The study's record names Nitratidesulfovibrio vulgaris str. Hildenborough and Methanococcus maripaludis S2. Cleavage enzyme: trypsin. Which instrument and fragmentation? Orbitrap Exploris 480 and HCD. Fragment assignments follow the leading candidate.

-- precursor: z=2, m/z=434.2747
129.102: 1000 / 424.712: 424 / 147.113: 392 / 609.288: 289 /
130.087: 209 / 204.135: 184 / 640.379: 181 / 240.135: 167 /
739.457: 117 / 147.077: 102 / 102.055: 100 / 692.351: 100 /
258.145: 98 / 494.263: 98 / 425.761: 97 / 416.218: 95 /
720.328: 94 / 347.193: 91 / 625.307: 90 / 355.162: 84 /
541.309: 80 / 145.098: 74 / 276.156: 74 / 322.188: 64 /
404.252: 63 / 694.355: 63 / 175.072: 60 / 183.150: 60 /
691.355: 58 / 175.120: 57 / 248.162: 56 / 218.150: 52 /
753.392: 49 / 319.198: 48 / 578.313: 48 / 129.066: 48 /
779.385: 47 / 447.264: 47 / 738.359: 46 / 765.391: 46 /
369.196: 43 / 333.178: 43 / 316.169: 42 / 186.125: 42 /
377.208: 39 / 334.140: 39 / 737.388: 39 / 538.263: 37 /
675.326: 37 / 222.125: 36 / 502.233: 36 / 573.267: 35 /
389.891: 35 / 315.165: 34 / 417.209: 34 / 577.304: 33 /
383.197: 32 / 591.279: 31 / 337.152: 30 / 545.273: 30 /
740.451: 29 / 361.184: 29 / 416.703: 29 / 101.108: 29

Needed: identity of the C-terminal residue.
Lysine, K.

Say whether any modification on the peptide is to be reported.
No reportable modification.

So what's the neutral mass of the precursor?
From (m/z − 1.00728) × 2 we get 866.535 Da.

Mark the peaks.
{"y1": 147.113, "y2": 204.135, "y4": 404.252, "y5": 541.309, "y6": 640.379, "y1-H2O": 129.102, "y1-NH3": 130.087, "y2-H2O": 186.125, "a1": 101.108, "p-NH3 2+": 425.761}

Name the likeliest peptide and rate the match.
KVVHTVGK - 99%
Another precursor seems to contribute: EKDFAEK/2 at m/z 433.72, with b2 258.145, y2 276.156, y3 347.193, y4 494.263, b5 591.279, y5 609.288, y6 737.388